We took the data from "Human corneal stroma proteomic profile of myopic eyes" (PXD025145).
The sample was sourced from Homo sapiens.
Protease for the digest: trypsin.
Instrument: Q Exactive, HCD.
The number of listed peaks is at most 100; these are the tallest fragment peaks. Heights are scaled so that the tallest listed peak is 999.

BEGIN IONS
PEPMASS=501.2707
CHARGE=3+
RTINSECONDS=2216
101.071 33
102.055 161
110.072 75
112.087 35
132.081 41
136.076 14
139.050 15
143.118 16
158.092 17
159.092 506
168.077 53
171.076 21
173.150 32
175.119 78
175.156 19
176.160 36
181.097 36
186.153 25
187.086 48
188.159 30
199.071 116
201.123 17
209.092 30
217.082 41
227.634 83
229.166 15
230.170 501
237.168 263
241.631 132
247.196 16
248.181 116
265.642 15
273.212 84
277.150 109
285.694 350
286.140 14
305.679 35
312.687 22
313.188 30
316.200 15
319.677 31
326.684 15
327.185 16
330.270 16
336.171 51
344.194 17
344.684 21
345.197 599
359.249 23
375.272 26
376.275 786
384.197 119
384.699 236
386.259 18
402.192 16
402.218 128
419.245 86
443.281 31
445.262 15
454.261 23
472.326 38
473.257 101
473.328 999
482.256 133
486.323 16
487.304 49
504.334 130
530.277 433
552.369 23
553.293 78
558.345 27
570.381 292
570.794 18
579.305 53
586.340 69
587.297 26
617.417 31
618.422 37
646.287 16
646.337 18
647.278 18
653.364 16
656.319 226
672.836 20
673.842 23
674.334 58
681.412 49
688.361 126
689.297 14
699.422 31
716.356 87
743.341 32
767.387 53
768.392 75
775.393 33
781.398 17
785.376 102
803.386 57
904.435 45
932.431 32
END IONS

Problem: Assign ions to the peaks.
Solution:
mz,ion
376.275,y1
473.328,y2
237.168,y2(2+)
570.381,y3
285.694,y3(2+)
699.422,y4
579.305,y8(2+)
345.197,b1
402.218,b2
530.277,b3
716.356,b4
803.386,b5
932.431,b6
359.249,y1-NH3
552.369,y3-H2O
681.412,y4-H2O
570.794,y8-NH3(2+)
785.376,b5-H2O
688.361,a4
775.393,a5
904.435,a6
199.071,internal-SE-H2O
217.082,internal-SE
101.071,imm. Q
102.055,imm. E
159.092,imm. W
230.170,intact tag

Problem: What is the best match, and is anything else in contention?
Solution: (tmt)-N(deam)GQWSEPPK(tmt) (99%)

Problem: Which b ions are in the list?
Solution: b1, b2, b3, b4, b5 and b6.

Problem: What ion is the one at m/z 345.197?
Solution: The ion b1 accounts for m/z 345.197: the first residue (N), charge 1+.

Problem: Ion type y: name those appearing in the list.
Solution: y1, y2, y3, y4 and y8.